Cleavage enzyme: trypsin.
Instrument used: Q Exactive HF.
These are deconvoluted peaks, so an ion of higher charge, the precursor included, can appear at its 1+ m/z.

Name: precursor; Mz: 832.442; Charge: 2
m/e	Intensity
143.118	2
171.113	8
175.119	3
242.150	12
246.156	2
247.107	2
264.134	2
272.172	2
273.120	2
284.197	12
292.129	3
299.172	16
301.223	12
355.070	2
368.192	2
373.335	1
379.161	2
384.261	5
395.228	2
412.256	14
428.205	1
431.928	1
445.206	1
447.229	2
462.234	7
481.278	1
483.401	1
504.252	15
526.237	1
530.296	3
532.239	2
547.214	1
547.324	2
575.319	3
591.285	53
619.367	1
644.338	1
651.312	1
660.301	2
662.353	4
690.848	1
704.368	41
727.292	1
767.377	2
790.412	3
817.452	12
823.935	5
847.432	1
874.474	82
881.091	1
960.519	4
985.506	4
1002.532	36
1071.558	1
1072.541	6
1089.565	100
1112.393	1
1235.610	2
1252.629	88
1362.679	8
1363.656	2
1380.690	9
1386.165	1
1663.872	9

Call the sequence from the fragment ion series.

Precursor m/z = 832.442, charge = 2+, neutral mass = 1662.869 Da.

y ladder, starting at 19.018 for water plus a proton, read from the C-terminus:
y1 175.119: +156.101 = R
y2 246.156: +71.037 = A
y4 447.229: +201.073 = a gap that fits N + S (order open)
y5 504.252: +57.023 = G
y6 591.285: +87.033 = S
y7 704.368: +113.083 = L/I
y8 817.452: +113.084 = L/I
y9 874.474: +57.022 = G
y10 1002.532: +128.058 = Q
y11 1089.565: +87.033 = S
y12 1252.629: +163.064 = Y
y13 1380.690: +128.061 = Q
From the end of the y ladder to the whole peptide (MH+): 283.19 = a gap, not read here

b series from the N-terminal end, starting value H+ (1.007):
b2 171.113: +170.106 = a gap that fits A + V, or G + L/I (order open)
b3 284.197: +113.084 = L/I
b4 412.256: +128.059 = Q
b5 575.319: +163.063 = Y
b6 662.353: +87.034 = S
b7 790.412: +128.059 = Q
b8 847.432: +57.020 = G
b9 960.519: +113.087 = L/I

These steps get as far as <gap 170.106>LQYSQGLLSG<gap 201.073>AR, leaving the gaps open. Leu and Ile weigh the same, so both are written L.

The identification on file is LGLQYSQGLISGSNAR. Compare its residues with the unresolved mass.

The gap of 170.106 is LG, calculated 170.106.
The gap of 201.073 is SN, calculated 201.075.
The whole peptide comes to 1662.869 Da, against 1662.869 measured.

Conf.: 99%
Ion assignments:
175.119	y1+
246.156	y2+
447.229	y4+
504.252	y5+
591.285	y6+
704.368	y7+
817.452	y8+
874.474	y9+
1002.532	y10+
1089.565	y11+
1252.629	y12+
1380.690	y13+
690.848	y13++
171.113	b2+
284.197	b3+
412.256	b4+
575.319	b5+
662.353	b6+
790.412	b7+
847.432	b8+
960.519	b9+
985.506	y10-NH3+
1071.558	y11-H2O+
1072.541	y11-NH3+
1235.610	y12-NH3+
1362.679	y13-H2O+
1363.656	y13-NH3+
395.228	b4-NH3+
644.338	b6-H2O+
143.118	a2+
384.261	a4+
547.324	a5+
823.935	prec-NH3++
1663.872	prec+
242.150	LQ internal
264.134	QY-CO internal
273.120	SQG internal
292.129	QY internal
299.172	GLQ internal
379.161	QYS internal
462.234	GLQY internal